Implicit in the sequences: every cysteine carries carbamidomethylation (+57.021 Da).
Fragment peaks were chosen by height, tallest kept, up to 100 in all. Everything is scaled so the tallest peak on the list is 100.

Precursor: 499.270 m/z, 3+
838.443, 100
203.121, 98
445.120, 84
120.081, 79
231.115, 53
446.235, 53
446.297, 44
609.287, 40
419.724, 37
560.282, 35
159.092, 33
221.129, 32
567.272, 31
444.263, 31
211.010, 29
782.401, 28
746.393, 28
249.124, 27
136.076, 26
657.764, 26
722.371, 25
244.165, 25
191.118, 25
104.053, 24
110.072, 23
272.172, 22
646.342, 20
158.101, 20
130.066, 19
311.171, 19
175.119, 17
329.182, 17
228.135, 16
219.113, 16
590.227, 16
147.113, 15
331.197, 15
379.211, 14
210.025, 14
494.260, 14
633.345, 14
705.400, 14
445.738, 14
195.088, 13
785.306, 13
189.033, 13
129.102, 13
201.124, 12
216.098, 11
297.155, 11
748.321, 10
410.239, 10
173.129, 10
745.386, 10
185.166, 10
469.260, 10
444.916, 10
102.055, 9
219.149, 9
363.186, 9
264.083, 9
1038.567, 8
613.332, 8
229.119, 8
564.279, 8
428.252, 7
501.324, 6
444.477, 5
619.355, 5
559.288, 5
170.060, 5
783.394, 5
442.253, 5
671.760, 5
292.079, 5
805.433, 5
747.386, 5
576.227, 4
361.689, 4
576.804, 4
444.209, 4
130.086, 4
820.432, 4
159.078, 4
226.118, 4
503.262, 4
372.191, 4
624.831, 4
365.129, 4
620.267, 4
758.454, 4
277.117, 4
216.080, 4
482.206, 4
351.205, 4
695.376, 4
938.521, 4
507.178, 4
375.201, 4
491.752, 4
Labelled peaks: Imm-E (102.055), Imm-M (104.053), Imm-H (110.072), y1-H2O (129.102), y2-NH3(2+) (130.066), y1-NH3 (130.086), y1 (147.113), a2 (203.121), b2 (231.115), int(INT-H2O) (311.171), int(INT) (329.182), y3 (363.186), int(QLH) (379.211), y7(2+) (419.724), int(VINT) (428.252), y8(2+) (469.260), b5 (559.288), y10(2+) (576.804), y5 (613.332), y11-NH3(2+) (624.831), y11(2+) (633.345), y7-H2O (820.432), y7 (838.443), y9 (1038.567)
Rank 1: MVINTVPQLHSEK
Probability correct: 99%
PTMs: none
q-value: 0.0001

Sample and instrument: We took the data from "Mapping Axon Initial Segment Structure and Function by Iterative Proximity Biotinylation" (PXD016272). The sample material stems from Rattus norvegicus. Experimental condition: strain: Sprague-Dawley; material: primary hippocampal neurons; extract: streptavidin pull-down of biotinylated proteins. Digestion: trypsin. The technique used to fragment the peptides was HCD.